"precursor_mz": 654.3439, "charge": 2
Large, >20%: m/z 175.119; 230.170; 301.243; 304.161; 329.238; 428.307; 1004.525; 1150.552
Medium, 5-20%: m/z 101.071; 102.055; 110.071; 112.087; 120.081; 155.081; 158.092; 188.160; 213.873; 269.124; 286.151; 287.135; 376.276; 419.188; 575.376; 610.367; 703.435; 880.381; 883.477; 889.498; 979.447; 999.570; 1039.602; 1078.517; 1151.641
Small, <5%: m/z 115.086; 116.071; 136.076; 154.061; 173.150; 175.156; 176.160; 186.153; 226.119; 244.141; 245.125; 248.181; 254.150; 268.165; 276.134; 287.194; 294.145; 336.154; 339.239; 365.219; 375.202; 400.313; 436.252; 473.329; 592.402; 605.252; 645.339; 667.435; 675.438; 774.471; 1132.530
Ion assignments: y1 +R at 175.119, y2 +E at 304.161, y3 +D at 419.188, y5 +AD at 605.252, y7 +FQ at 880.381, y8 +V at 979.447, b1 +(+229.16)-V at 329.238, b2 +V at 428.307, b3 +F at 575.376, b4 +Q at 703.435, b5 +A at 774.471, b6 +D at 889.498, b7 +D at 1004.525, y1-NH3 at 158.092, y2-H2O at 286.151, y2-NH3 at 287.135, a1 at 301.243, a2 at 400.313, a4 at 675.438, parent-H2O++ at 645.339, internal FQ at 276.134, internal VFQ at 375.202, imm. Q at 101.071, imm. E at 102.055, imm. R-NH3 at 112.087, imm. F at 120.081, intact tag at 230.170
Assignment: (+229.16)-VVFQADDER
ID confidence: very high
PTMs: a TMT 6/10/11-plex tag on the N-terminus; Formula: C54[13C]4H91N14[15N]O19; Intensity explained: 64%; Organism: Homo sapiens; Neutral mass: 1306.673 Da; Order taken from the database: none

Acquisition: Sample source (organism): Homo sapiens. Conditions of this sample: material: esophageal biopsy; multiplexed: Barrett's esophagus, paired adjacent normal and non-Barrett's control biopsies. Digestion of the proteins employed trypsin. Instrument of acquisition: Q Exactive HF-X. Multiply charged fragments may be listed at their singly charged m/z, since the data were charge-deconvoluted.